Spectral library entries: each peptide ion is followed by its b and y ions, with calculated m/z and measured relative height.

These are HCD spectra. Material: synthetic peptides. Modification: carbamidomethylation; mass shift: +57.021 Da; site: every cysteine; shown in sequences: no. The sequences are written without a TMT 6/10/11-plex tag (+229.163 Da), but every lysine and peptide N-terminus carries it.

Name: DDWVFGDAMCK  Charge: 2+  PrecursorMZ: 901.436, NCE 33
> 345.197 ... 28 [b1]
> 376.276 ... 50 [y1]
> 460.224 ... 100 [b2]
> 536.306 ... 19 [y2]
> 646.303 ... 44 [b3]
> 667.347 ... 11 [y3]
> 738.384 ... 55 [y4]
> 745.372 ... 50 [b4]
> 853.411 ... 7 [y5]
> 910.432 ... 32 [y6]
> 949.462 ... 7 [b6]
> 1057.501 ... 36 [y7]
> 1064.489 ... 29 [b7]
> 1135.526 ... 12 [b8]
> 1156.569 ... 14 [y8]
> 1266.566 ... 7 [b9]
> 1342.649 ... 18 [y9]
> 1457.675 ... 4 [y10]

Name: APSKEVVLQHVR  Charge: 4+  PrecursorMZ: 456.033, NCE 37
> 175.119 ... 16 [y1]
> 206.127 ... 4 [y3^2]
> 274.187 ... 7 [y2]
> 301.207 ... 14 [b1]
> 326.698 ... 3 [y5^2]
> 327.194 ... 1 [y8^3]
> 411.246 ... 20 [y3]
> 421.779 ... 36 [b4^2]
> 485.292 ... 1 [b3]
> 486.300 ... 100 [b5^2]
> 535.834 ... 60 [b6^2]
> 539.305 ... 26 [y4]
> 585.368 ... 33 [b7^2]
> 641.910 ... 6 [b8^2]
> 652.389 ... 25 [y5]
> 705.940 ... 1 [b9^2]
> 751.457 ... 7 [y6]
> 850.526 ... 1 [y7]

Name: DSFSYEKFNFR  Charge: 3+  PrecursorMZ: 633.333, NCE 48
> 175.119 ... 100 [y1]
> 322.187 ... 28 [y2]
> 345.197 ... 96 [b1]
> 432.229 ... 80 [b2]
> 436.230 ... 13 [y3]
> 470.782 ... 3 [y5^2]
> 579.298 ... 44 [b3]
> 583.299 ... 11 [y4]
> 658.350 ... 8 [b7^2]
> 666.330 ... 46 [b4]
> 829.393 ... 12 [b5]
> 958.436 ... 11 [b6]

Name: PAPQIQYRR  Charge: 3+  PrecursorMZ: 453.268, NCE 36
> 175.119 ... 67 [y1]
> 247.645 ... 3 [y3^2]
> 311.675 ... 3 [y4^2]
> 331.220 ... 3 [y2]
> 368.217 ... 1 [y5^2]
> 398.260 ... 100 [b2]
> 432.246 ... 2 [y6^2]
> 480.772 ... 30 [y7^2]
> 494.283 ... 6 [y3]
> 495.313 ... 3 [b3]
> 516.291 ... 8 [y8^2]
> 622.342 ... 8 [y4]
> 623.371 ... 42 [b4]
> 735.426 ... 4 [y5]
> 736.456 ... 7 [b5]
> 863.485 ... 2 [y6]
> 864.514 ... 3 [b6]
> 960.537 ... 7 [y7]
> 1027.577 ... 2 [b7]
> 1031.574 ... 3 [y8]

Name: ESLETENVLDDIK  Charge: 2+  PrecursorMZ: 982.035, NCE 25
> 359.213 ... 24 [b1]
> 376.276 ... 56 [y1]
> 446.245 ... 11 [b2]
> 489.360 ... 100 [y2]
> 559.329 ... 16 [b3]
> 604.387 ... 59 [y3]
> 688.371 ... 29 [b4]
> 719.414 ... 17 [y4]
> 789.419 ... 10 [b5]
> 832.498 ... 20 [y5]
> 918.462 ... 20 [b6]
> 931.566 ... 7 [y6]
> 1032.505 ... 11 [b7]
> 1045.609 ... 16 [y7]
> 1131.573 ... 17 [b8]
> 1174.652 ... 6 [y8]
> 1244.657 ... 7 [b9]
> 1275.699 ... 15 [y9]
> 1359.684 ... 26 [b10]
> 1404.742 ... 7 [y10]
> 1474.711 ... 37 [b11]
> 1587.795 ... 9 [b12]
> 1604.858 ... 6 [y12]

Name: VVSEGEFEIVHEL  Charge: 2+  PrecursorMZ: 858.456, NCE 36
> 261.145 ... 2 [y2]
> 329.239 ... 29 [b1]
> 398.203 ... 61 [y3]
> 428.307 ... 28 [b2]
> 497.272 ... 8 [y4]
> 515.339 ... 12 [b3]
> 644.382 ... 24 [b4]
> 701.403 ... 13 [b5]
> 728.388 ... 7 [b11^2]
> 792.909 ... 5 [b12^2]
> 830.446 ... 78 [b6]
> 977.514 ... 29 [b7]
> 1106.557 ... 100 [b8]
> 1219.641 ... 41 [b9]
> 1318.709 ... 25 [b10]

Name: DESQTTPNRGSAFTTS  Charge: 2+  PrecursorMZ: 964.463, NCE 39
> 106.050 ... 1 [y1]
> 207.098 ... 14 [y2]
> 308.145 ... 3 [y3]
> 345.197 ... 100 [b1]
> 474.240 ... 55 [b2]
> 561.272 ... 30 [b3]
> 629.815 ... 11 [b9^2]
> 658.326 ... 3 [b10^2]
> 684.331 ... 1 [y13^2]
> 689.330 ... 40 [b4]
> 701.842 ... 7 [b11^2]
> 737.360 ... 10 [b12^2]
> 790.378 ... 35 [b5]
> 810.894 ... 10 [b13^2]
> 826.405 ... 5 [y8]
> 861.418 ... 8 [b14^2]
> 891.426 ... 47 [b6]
> 911.942 ... 6 [b15^2]
> 940.448 ... 2 [y9]
> 988.478 ... 1 [b7]
> 1037.501 ... 20 [y10]
> 1102.521 ... 5 [b8]
> 1138.549 ... 8 [y11]
> 1239.596 ... 8 [y12]
> 1367.655 ... 5 [y13]
> 1454.687 ... 9 [y14]
> 1583.730 ... 11 [y15]
> 1620.781 ... 1 [b13]

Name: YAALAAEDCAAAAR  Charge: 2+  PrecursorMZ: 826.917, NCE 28
> 175.119 ... 31 [y1]
> 317.193 ... 6 [y3]
> 393.234 ... 60 [b1]
> 459.267 ... 7 [y5]
> 464.271 ... 48 [b2]
> 535.308 ... 61 [b3]
> 619.298 ... 100 [y6]
> 648.392 ... 59 [b4]
> 719.429 ... 51 [b5]
> 734.325 ... 21 [y7]
> 790.466 ... 20 [b6]
> 863.368 ... 13 [y8]
> 919.509 ... 16 [b7]
> 934.405 ... 36 [y9]
> 1005.442 ... 46 [y10]
> 1034.536 ... 44 [b8]
> 1118.526 ... 25 [y11]
> 1189.563 ... 21 [y12]
> 1260.600 ... 28 [y13]

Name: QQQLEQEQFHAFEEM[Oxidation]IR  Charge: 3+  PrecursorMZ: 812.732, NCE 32
> 120.081 ... 18 [immonium F]
> 175.119 ... 30 [y1]
> 288.203 ... 7 [y2]
> 358.229 ... 25 [b1]
> 435.238 ... 7 [y3]
> 486.287 ... 27 [b2]
> 524.748 ... 38 [y8^2]
> 564.281 ... 12 [y4]
> 598.282 ... 7 [y9^2]
> 614.346 ... 75 [b3]
> 662.311 ... 5 [y10^2]
> 693.324 ... 12 [y5]
> 726.832 ... 4 [y11^2]
> 727.430 ... 75 [b4]
> 763.383 ... 54 [b10^2]
> 798.902 ... 32 [b11^2]
> 840.392 ... 45 [y6]
> 856.473 ... 100 [b5]
> 872.436 ... 12 [b12^2]
> 911.429 ... 66 [y7]
> 936.958 ... 14 [b13^2]
> 1001.479 ... 16 [b14^2]
> 1048.488 ... 34 [y8]
> 1074.997 ... 5 [b15^2]
> 1113.574 ... 48 [b7]
> 1131.539 ... 41 [b16^2]
> 1195.556 ... 12 [y9]
> 1241.632 ... 46 [b8]
> 1323.615 ... 5 [y10]
> 1388.701 ... 45 [b9]
> 1452.658 ... 4 [y11]

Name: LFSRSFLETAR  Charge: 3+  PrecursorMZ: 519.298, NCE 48
> 175.119 ... 100 [y1]
> 246.156 ... 14 [y2]
> 343.254 ... 64 [b1]
> 347.204 ... 38 [y3]
> 367.232 ... 14 [b4^2]
> 410.748 ... 12 [b5^2]
> 476.246 ... 29 [y4]
> 484.282 ... 15 [b6^2]
> 490.323 ... 35 [b2]
> 533.786 ... 2 [y9^2]
> 540.824 ... 13 [b7^2]
> 577.355 ... 17 [b3]
> 589.330 ... 30 [y5]
> 605.345 ... 15 [b8^2]
> 607.320 ... 7 [y10^2]
> 736.399 ... 13 [y6]
> 823.431 ... 19 [y7]

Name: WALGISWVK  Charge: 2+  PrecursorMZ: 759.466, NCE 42
> 376.276 ... 100 [y1]
> 416.250 ... 67 [b1]
> 475.344 ... 36 [y2]
> 487.287 ... 71 [b2]
> 600.371 ... 35 [b3]
> 657.392 ... 55 [b4]
> 661.423 ... 24 [y3]
> 748.456 ... 33 [y4]
> 770.476 ... 20 [b5]
> 857.508 ... 29 [b6]
> 861.540 ... 8 [y5]
> 918.561 ... 27 [y6]
> 1031.645 ... 12 [y7]
> 1102.682 ... 10 [y8]

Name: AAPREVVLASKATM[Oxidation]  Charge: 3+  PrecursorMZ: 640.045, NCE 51
> 166.053 ... 21 [y1]
> 267.101 ... 4 [y2]
> 301.207 ... 51 [b1]
> 313.203 ... 26 [b4^2]
> 348.202 ... 4 [y4^2]
> 372.244 ... 100 [b2]
> 377.724 ... 17 [b5^2]
> 427.258 ... 13 [b6^2]
> 476.793 ... 16 [b7^2]
> 533.335 ... 14 [b8^2]
> 568.853 ... 11 [b9^2]
> 612.369 ... 6 [b10^2]
> 625.398 ... 3 [b4]
> 695.396 ... 3 [y4]
> 754.441 ... 3 [b5]
> 826.517 ... 2 [b12^2]
> 853.509 ... 3 [b6]
> 952.578 ... 4 [b7]
> 1065.662 ... 4 [b8]
> 1136.699 ... 2 [b9]
> 1223.731 ... 5 [b10]